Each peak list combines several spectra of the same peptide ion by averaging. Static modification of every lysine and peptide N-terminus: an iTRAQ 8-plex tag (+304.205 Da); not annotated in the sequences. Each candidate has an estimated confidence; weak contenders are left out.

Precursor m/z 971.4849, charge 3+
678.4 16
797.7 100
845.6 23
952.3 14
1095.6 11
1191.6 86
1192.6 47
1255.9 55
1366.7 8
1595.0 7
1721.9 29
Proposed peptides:
1) AGTPSPTGFVM(ox)NLQPSEAEAGFDIR [about even, 60%]
Peak identities:
678.4 → y6+
797.7 → b13++
1191.6 → y11+
1192.6 → y11+ isotope
1255.9 → b22++
1366.7 → b11+
1721.9 → b14+

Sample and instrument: organism=Arabidopsis thaliana. Spectra were acquired by CID fragmentation. MS2 resolution: low (0.5 m/z tolerance).